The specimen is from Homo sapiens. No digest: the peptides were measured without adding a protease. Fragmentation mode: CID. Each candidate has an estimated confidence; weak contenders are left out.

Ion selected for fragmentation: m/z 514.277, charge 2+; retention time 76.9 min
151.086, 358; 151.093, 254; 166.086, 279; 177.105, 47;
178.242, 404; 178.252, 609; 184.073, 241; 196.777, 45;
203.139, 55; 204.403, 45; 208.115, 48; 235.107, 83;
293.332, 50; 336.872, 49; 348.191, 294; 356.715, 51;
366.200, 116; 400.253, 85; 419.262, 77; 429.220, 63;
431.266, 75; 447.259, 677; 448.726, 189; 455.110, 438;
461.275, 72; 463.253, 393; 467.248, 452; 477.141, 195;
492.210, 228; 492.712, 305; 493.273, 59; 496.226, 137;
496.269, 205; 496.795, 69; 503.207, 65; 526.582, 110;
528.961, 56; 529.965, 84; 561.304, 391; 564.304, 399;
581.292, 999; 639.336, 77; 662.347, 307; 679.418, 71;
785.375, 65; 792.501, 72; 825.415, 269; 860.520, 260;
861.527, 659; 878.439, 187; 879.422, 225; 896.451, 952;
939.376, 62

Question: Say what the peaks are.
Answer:
| m/z | ion |
|---|---|
| 203.139 | y2 |
| 235.107 | b2 |
| 348.191 | b3 |
| 366.200 | y3 |
| 419.262 | a4 |
| 447.259 | b4 |
| 467.248 | y4 |
| 561.304 | b5 |
| 581.292 | y5 |
| 662.347 | b6 |
| 825.415 | b7 |
| 878.439 | b8-H2O |
| 879.422 | b8-NH3 |
| 896.451 | b8 |

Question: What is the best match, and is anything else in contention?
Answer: AYLVNTYAL
Estimated confidence: almost certain
Not ruled out: none found

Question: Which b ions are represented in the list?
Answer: b2, b3, b4, b5, b6, b7 and b8.

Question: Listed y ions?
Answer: y2, y3, y4 and y5.

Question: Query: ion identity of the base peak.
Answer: For m/z 581.292, the assignment is y5: the last 5 residues (NTYAL), charge 1+.